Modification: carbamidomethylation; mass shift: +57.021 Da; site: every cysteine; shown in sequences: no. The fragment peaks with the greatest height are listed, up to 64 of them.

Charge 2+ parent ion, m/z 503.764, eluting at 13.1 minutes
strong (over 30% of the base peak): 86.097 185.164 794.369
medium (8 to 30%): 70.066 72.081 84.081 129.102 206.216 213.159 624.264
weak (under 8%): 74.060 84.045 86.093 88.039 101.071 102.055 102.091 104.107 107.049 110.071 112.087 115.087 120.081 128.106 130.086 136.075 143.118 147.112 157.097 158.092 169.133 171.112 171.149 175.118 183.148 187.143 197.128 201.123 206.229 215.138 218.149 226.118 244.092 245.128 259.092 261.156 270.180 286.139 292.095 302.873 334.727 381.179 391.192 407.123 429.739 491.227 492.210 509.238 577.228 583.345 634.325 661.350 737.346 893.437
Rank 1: IVGLDQM[Dioxidation]AK
Posterior probability: 90%
Modified residues: dioxidation on M7; Formula: C42H75N11O15S; Theoretical neutral mass: 1005.5165 Da; Matched intensity: 74%; Backbone bonds with an ion: 8 of 8; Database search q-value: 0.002; Taxon: Mus musculus; Measured neutral mass: 1005.513 Da; Order taken from the database: none
Fragment assignments: 72.081 (imm V), 84.045 (imm Q-NH3), 84.081 (imm K-NH3), 86.097 (imm L/I), 88.039 (imm D), 101.071 (imm Q), 129.102 (y1-H2O+), 130.086 (y1-NH3+), 143.118 (internal GL-CO), 147.112 (y1+), 157.097 (internal VG), 171.112 (internal GL), 185.164 (a2+), 201.123 (y2-NH3+), 213.159 (b2+), 218.149 (y2+), 244.092 (internal DQ), 270.180 (b3+), 286.139 (internal GLD), 292.095 (internal QM[Dioxidation]), 381.179 (y3+), 407.123 (internal DQM[Dioxidation]), 491.227 (y4-H2O+), 492.210 (y4-NH3+), 509.238 (y4+), 624.264 (y5+), 737.346 (y6+), 794.369 (y7+), 893.437 (y8+)

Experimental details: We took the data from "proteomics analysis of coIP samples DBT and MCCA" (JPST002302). The sample analysed here came from Mus musculus. Sample conditions: treatment: anti-MCCA antibody pull-down. The protein sample was treated with trypsin for digestion. The fragmentation method was HCD, and the measurements were made on Q Exactive.